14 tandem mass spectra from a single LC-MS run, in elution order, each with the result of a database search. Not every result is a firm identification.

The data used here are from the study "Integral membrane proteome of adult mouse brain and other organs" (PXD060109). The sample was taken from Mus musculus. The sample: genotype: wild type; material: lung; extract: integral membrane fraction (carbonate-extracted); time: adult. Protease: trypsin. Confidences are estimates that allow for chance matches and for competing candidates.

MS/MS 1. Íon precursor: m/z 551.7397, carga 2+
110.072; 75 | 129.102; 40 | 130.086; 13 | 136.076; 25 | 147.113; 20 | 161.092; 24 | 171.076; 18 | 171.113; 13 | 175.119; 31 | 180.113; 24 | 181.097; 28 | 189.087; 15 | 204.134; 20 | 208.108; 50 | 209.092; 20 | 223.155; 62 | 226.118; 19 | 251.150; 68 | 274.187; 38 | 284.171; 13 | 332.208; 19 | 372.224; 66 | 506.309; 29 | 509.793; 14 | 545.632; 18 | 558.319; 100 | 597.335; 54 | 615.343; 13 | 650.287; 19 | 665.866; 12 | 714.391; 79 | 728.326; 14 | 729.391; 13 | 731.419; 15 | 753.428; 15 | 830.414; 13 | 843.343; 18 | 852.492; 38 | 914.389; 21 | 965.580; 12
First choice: TSADYTDAMK
Confidence: fairly confident, 90%
Not ruled out: n/a
Precursor error: +0.0 ppm
From protein: NPC intracellular cholesterol transporter 1 (Npc1, O35604)
Precursor neutral mass: 1101.465 Da
What each peak is:
  147.113 y1
  728.326 y6
  914.389 y8
  189.087 b2
  129.102 y1-H2O
  130.086 y1-NH3
  171.076 b2-H2O
  161.092 a2
  136.076 Imm-Y
Apparently also in the isolation window: HLVGVPQPAGK (2+), giving y2 204.134, b2 251.150, y4 372.224, b5 506.309, y6 597.335, b7 731.419, y9 852.492, y10 965.580

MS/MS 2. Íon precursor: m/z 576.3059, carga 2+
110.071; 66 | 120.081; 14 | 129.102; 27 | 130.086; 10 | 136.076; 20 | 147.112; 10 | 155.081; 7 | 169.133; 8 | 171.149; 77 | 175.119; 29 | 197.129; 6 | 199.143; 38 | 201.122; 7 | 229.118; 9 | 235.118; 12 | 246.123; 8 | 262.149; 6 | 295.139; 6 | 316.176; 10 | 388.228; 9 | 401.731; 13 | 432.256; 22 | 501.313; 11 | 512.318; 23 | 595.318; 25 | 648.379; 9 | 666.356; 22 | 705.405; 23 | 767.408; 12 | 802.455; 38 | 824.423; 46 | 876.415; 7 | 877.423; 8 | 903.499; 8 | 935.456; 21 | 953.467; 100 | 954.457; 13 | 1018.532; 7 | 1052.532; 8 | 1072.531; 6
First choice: VVEGTAYGLSR
Confidence: confident, 99%
Not ruled out: n/a
Precursor error: -0.9 ppm
From protein: Platelet-derived growth factor receptor alpha (Pdgfra, P26618)
Precursor neutral mass: 1150.597 Da
What each peak is:
  175.119 y1
  262.149 y2
  432.256 y4
  595.318 y5
  666.356 y6
  767.408 y7
  824.423 y8
  953.467 y9
  1052.532 y10
  199.143 b2
  935.456 y9-H2O
  171.149 a2
  201.122 int. LS
  229.118 int. VE
  136.076 Imm-Y
Apparently also in the isolation window: HPVSC(+57.02)KDTPGFIVNR (3+), giving b2 235.118, y3 388.228, y4 501.313, y5 648.379, y6 705.405, y7 802.455, y8 903.499, y9 1018.532

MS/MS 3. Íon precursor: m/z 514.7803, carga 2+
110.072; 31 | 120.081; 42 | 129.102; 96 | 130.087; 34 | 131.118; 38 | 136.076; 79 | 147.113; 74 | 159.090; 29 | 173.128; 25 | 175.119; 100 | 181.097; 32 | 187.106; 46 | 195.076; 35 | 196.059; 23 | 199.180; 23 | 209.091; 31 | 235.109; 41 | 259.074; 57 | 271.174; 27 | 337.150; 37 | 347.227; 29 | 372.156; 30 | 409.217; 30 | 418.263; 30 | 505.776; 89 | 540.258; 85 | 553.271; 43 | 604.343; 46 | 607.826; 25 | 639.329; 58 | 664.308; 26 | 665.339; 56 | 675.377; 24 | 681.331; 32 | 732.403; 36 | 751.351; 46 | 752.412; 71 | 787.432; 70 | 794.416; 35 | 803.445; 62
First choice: QPAGAWASIK
Confidence: confident, 99%
Not ruled out: n/a
Precursor error: +0.9 ppm
From protein: A-kinase anchor protein 5 (Akap5, D3YVF0)
Precursor neutral mass: 1027.546 Da
What each peak is:
  147.113 y1
  347.227 y3
  418.263 y4
  604.343 y5
  675.377 y6
  732.403 y7
  803.445 y8
  129.102 y1-H2O
  130.087 y1-NH3
  209.091 b2-NH3
  337.150 b4-NH3
  664.308 b7-H2O
  751.351 b8-H2O
  505.776 prec-H2O(2+)
  159.090 Imm-W

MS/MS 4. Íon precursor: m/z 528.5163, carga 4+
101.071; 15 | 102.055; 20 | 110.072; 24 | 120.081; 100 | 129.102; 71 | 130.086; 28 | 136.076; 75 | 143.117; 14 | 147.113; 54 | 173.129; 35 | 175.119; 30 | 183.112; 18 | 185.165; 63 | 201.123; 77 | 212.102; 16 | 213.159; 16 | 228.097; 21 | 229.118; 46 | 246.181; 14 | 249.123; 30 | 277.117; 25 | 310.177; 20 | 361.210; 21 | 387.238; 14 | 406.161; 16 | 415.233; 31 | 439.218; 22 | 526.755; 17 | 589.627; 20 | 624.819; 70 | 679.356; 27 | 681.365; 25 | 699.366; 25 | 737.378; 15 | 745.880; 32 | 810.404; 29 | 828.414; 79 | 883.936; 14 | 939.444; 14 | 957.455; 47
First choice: GSTVFEELPNKAERDQYK
Confidence: fairly confident, 90%
Not ruled out: n/a
Precursor error: +1.4 ppm
From protein: Lactotransferrin (Ltf, P08071)
Precursor neutral mass: 2110.036 Da
What each peak is:
  147.113 y1
  310.177 y2
  624.819 y10(2+)
  681.365 y11(2+)
  745.880 y12(2+)
  810.404 y13(2+)
  883.936 y14(2+)
  589.627 y14(3+)
  129.102 y1-H2O
  130.086 y1-NH3
  228.097 b3-H2O
  173.129 int. TV-CO
  183.112 int. TV-H2O
  201.123 int. TV
  212.102 int. PN
  249.123 int. FE-CO
  277.117 int. FE
  406.161 int. FEE
  101.071 Imm-Q
  102.055 Imm-E
  120.081 Imm-F
  136.076 Imm-Y

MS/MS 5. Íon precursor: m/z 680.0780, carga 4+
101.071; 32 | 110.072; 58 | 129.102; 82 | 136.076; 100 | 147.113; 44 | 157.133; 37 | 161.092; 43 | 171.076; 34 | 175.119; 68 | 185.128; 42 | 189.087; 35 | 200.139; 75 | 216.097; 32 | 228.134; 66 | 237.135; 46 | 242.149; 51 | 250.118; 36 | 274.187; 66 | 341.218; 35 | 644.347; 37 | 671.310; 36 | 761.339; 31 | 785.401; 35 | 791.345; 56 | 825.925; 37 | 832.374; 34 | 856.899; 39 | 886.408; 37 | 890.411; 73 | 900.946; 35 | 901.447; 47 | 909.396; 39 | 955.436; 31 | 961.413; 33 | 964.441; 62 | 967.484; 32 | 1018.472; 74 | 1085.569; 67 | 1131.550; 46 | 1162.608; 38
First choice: LANYTNLSQGVVEHEEDEDSRRR
Confidence: tentative, 60%
Not ruled out: something else (tentative, 40%)
Precursor neutral mass: 2716.283 Da
What each peak is:
  175.119 y1
  856.899 y14(2+)
  964.441 y16(2+)
  185.128 b2
  955.436 y16-H2O(2+)
  157.133 a2
  101.071 Imm-Q
  110.072 Imm-H
  136.076 Imm-Y

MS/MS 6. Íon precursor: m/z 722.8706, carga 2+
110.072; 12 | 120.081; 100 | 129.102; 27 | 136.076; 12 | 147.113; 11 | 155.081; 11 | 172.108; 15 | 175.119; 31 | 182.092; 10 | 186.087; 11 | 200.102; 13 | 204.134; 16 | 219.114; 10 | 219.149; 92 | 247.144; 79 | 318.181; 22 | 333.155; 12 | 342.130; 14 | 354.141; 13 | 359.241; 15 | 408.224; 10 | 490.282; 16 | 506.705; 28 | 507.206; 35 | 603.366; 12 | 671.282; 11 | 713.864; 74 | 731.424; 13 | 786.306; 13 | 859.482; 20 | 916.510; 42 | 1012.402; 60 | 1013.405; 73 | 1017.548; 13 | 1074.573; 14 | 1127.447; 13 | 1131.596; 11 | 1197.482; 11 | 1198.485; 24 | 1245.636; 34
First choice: QAGGGGTGGAQLMALR
Confidence: confident, 99%
Not ruled out: n/a
Precursor error: +1.0 ppm
From protein: Laminin subunit beta-3 (Lamb3, Q61087)
Precursor neutral mass: 1443.727 Da
What each peak is:
  175.119 y1
  359.241 y3
  490.282 y4
  603.366 y5
  731.424 y6
  859.482 y8
  916.510 y9
  1017.548 y10
  1074.573 y11
  1131.596 y12
  1245.636 y14
  200.102 b2
  182.092 b2-H2O
  354.141 b5-NH3
  172.108 a2
  713.864 prec-H2O(2+)
  186.087 int. AGG

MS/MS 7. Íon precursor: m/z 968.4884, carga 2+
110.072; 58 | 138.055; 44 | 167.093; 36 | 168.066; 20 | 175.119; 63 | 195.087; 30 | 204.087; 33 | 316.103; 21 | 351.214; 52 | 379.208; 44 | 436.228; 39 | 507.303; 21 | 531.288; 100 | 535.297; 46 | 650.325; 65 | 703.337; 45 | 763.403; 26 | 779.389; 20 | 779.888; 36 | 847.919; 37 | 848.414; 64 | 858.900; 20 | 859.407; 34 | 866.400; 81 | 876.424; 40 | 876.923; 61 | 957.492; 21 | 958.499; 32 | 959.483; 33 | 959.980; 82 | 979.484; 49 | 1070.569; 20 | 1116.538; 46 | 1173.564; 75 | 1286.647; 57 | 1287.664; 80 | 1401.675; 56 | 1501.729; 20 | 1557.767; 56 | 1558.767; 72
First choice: ALGHGVDLGHIYGDNLER
Confidence: confident, 99%
Not ruled out: n/a
Precursor error: +1.2 ppm
From protein: Prostaglandin G/H synthase 1 (Ptgs1, P22437)
Precursor neutral mass: 1934.962 Da
What each peak is:
  175.119 y1
  531.288 y4
  703.337 y6
  866.400 y7
  979.484 y8
  1116.538 y9
  1173.564 y10
  1286.647 y11
  1401.675 y12
  1557.767 y14
  779.389 y14(2+)
  847.919 y15(2+)
  876.424 y16(2+)
  379.208 b4
  436.228 b5
  535.297 b6
  650.325 b7
  763.403 b8
  957.492 b10
  1070.569 b11
  1501.729 b15-H2O
  351.214 a4
  507.303 a6
  959.483 prec-H2O(2+)
  959.980 prec-NH3(2+)
  167.093 int. GH-CO
  195.087 int. GH
  110.072 Imm-H
  779.888 y14(2+) M+1
  848.414 y15(2+) M+1
  876.923 y16(2+) M+1
  1558.767 y14 M+1

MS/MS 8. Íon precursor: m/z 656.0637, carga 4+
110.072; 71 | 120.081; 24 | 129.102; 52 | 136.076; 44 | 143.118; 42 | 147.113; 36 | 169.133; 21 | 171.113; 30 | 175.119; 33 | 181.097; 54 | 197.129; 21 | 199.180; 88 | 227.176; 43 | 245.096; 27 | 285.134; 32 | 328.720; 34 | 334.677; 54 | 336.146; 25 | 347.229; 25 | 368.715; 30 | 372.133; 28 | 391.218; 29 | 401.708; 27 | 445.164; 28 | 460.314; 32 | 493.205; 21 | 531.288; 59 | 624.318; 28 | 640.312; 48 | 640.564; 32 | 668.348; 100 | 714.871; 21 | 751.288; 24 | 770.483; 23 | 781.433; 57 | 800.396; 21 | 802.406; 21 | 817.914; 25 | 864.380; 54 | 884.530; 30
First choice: M(+15.99)PTLEDRTSM(+15.99)PYTDAVIHEVQR
Confidence: fairly confident, 90%
Not ruled out: n/a
Precursor error: -0.2 ppm
From protein: Cytochrome P450 2F2 (Cyp2f2, P33267)
Precursor neutral mass: 2620.226 Da
What each peak is:
  175.119 y1
  531.288 y4
  668.348 y5
  334.677 y5(2+)
  781.433 y6
  391.218 y6(2+)
  640.312 y16(3+)
  245.096 b2
  181.097 b2-CH4SO
  110.072 Imm-H
  136.076 Imm-Y

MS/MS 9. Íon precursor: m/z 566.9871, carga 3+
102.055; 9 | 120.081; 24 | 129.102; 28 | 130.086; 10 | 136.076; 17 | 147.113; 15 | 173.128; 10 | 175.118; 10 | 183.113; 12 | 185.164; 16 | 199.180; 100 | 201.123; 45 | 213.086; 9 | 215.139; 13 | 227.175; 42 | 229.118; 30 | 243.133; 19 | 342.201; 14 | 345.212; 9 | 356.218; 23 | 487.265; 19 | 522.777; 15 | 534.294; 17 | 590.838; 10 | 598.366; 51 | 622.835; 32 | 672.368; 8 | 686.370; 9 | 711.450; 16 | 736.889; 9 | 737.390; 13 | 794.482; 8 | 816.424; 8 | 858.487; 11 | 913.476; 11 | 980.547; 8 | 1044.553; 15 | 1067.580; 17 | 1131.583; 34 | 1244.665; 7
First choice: LLEVLSGEM(+15.99)LPRPTK
Confidence: confident, 99%
Not ruled out: n/a
Precursor error: +0.5 ppm
From protein: Spectrin beta chain, erythrocytic (Sptb, P15508)
Precursor neutral mass: 1697.939 Da
What each peak is:
  147.113 y1
  345.212 y3
  598.366 y5
  711.450 y6
  858.487 y7
  1044.553 y9
  522.777 y9(2+)
  1131.583 y10
  1244.665 y11
  622.835 y11(2+)
  672.368 y12(2+)
  736.889 y13(2+)
  227.175 b2
  356.218 b3
  129.102 y1-H2O
  130.086 y1-NH3
  794.482 y7-CH4SO
  980.547 y9-CH4SO
  1067.580 y10-CH4SO
  590.838 y11-CH4SO(2+)
  199.180 a2
  173.128 int. LS-CO
  183.113 int. LS-H2O
  201.123 int. LS
  215.139 int. LE-CO
  229.118 int. EV
  243.133 int. LE
  342.201 int. LEV
  102.055 Imm-E
  737.390 y13(2+) M+1

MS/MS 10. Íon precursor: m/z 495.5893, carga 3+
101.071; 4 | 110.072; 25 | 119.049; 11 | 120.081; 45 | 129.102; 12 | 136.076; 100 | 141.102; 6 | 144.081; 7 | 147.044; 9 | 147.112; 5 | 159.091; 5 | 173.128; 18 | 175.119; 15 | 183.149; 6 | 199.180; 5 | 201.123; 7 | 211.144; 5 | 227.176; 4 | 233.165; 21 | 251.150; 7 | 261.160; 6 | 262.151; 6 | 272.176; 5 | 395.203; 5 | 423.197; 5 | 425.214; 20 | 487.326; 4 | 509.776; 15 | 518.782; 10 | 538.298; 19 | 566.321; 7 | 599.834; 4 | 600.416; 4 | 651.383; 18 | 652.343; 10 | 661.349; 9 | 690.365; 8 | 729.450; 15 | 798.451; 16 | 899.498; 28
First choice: YGDLHTFLLYSR
Confidence: confident, 99%
Not ruled out: n/a
Precursor error: +0.1 ppm
From protein: Tyrosine-protein kinase Mer (Mertk, Q60805)
Precursor neutral mass: 1483.746 Da
What each peak is:
  175.119 y1
  262.151 y2
  425.214 y3
  538.298 y4
  651.383 y5
  798.451 y6
  899.498 y7
  518.782 y8(2+)
  661.349 y11(2+)
  509.776 y8-H2O(2+)
  566.321 y9-H2O(2+)
  652.343 y11-H2O(2+)
  199.180 int. LL-CO
  227.176 int. LL
  233.165 int. FL-CO
  251.150 int. LH
  261.160 int. FL
  423.197 int. GDLH
  110.072 Imm-H
  120.081 Imm-F
  136.076 Imm-Y

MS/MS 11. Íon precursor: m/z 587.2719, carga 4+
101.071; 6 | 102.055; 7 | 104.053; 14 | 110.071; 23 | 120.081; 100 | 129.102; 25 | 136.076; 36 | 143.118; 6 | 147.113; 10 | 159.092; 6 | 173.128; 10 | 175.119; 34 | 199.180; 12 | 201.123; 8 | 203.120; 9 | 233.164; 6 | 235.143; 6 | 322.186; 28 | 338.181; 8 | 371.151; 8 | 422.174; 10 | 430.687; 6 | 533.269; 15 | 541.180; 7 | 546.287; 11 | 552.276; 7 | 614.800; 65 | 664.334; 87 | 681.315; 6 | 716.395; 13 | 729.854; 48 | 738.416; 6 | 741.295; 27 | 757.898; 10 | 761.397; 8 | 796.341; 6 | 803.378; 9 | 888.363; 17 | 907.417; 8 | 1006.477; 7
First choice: SLHC(+57.02)QDFMVYLRDETEFR
Confidence: confident, 99%
Not ruled out: n/a
Precursor error: +0.7 ppm
From protein: Integrin alpha-8 (Itga8, A2ARA8)
Precursor neutral mass: 2345.058 Da
What each peak is:
  175.119 y1
  322.186 y2
  552.276 y4
  681.315 y5
  796.341 y6
  533.269 y8(2+)
  614.800 y9(2+)
  664.334 y10(2+)
  729.854 y11(2+)
  201.123 b2
  338.181 b3
  741.295 b6
  371.151 b6(2+)
  888.363 b7
  173.128 a2
  541.180 int. HC(+57.02)QD
  101.071 Imm-Q
  102.055 Imm-E
  104.053 Imm-M
  110.071 Imm-H
  120.081 Imm-F
  136.076 Imm-Y

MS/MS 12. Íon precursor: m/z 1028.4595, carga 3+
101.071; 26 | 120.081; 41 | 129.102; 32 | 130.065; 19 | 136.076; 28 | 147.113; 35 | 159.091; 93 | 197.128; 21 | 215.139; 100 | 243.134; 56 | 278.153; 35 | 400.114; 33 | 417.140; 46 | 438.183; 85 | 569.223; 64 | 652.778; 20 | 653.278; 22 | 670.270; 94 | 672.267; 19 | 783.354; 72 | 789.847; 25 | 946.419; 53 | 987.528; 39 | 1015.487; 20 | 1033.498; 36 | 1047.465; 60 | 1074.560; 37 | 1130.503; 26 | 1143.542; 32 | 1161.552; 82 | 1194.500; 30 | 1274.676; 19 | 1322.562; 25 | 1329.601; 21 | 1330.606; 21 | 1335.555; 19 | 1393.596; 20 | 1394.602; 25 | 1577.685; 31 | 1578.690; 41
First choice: EILGDRDSFQWDDLAQM(+15.99)TYLTMC(+57.02)MK
Confidence: confident, 99%
Not ruled out: n/a
Precursor error: +0.7 ppm
From protein: Cytochrome P450 4B1 (Cyp4b1, Q64462)
Precursor neutral mass: 3082.357 Da
What each peak is:
  147.113 y1
  278.153 y2
  438.183 y3
  569.223 y4
  670.270 y5
  783.354 y6
  946.419 y7
  1047.465 y8
  1194.500 y9
  1322.562 y10
  1393.596 y11
  243.134 b2
  1033.498 b9
  1161.552 b10
  1577.685 b13
  129.102 y1-H2O
  1130.503 y9-CH4SO
  652.778 y10-H2O(2+)
  1329.601 y11-CH4SO
  1015.487 b9-H2O
  1143.542 b10-H2O
  1330.606 b11-NH3
  1394.602 b23-H2O(2+)
  215.139 a2
  417.140 int. WDD
  101.071 Imm-Q
  120.081 Imm-F
  136.076 Imm-Y
  159.091 Imm-W
  653.278 y10-H2O(2+) M+1
  1578.690 b13 M+1

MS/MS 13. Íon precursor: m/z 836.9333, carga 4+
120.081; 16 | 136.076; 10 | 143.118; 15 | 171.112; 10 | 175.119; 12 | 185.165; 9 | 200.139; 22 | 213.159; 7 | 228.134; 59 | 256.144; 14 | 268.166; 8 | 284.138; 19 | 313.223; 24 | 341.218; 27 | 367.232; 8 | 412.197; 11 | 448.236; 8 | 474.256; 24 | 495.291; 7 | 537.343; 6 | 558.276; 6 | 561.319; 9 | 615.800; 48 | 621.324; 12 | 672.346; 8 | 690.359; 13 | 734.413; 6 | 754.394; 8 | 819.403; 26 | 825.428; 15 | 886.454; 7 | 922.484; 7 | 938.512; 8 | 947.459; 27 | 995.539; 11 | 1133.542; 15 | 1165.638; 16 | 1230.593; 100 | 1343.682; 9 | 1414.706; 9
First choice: VLETDPAFAIANSTASTLSSQQLLHFAADVAR
Confidence: tentative, 60%
Not ruled out: something else (tentative, 40%)
Precursor neutral mass: 3343.704 Da
What each peak is:
  175.119 y1
  886.454 y8
  922.484 y17(2+)
  213.159 b2
  558.276 b5
  185.165 a2
  120.081 Imm-F
Apparently also in the isolation window: GIGLPVAVQC(+57.02)VALPWQEELC(+57.02)LR (3+), giving b2 171.112, b3 228.134, b4 341.218, y3 448.236, b6 537.343, y4 561.319, y5 690.359, y6 819.403, y7 947.459, b10 995.539, y8 1133.542, b12 1165.638, y9 1230.593, y10 1343.682, y11 1414.706

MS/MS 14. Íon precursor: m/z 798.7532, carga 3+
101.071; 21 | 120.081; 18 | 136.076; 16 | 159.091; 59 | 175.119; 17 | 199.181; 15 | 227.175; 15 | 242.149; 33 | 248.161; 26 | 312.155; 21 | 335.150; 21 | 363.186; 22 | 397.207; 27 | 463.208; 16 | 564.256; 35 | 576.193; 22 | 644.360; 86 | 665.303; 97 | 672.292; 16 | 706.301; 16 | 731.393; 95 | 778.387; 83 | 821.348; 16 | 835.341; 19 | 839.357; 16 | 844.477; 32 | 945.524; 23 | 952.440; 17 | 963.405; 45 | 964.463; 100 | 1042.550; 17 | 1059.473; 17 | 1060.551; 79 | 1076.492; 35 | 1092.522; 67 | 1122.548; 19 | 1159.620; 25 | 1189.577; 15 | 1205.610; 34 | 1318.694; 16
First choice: ESIQSYMILGLVDTLSPALDTK
Confidence: confident, 99%
Not ruled out: n/a
Precursor error: -0.9 ppm
From protein: Kell blood group glycoprotein homolog (Kel, Q9EQF2)
Precursor neutral mass: 2393.238 Da
What each peak is:
  248.161 y2
  363.186 y3
  644.360 y6
  731.393 y7
  844.477 y8
  945.524 y9
  1060.551 y10
  1159.620 y11
  839.357 b7
  952.440 b8
  1122.548 b10
  312.155 b3-H2O
  821.348 b7-H2O
  397.207 int. PALD
  101.071 Imm-Q
  136.076 Imm-Y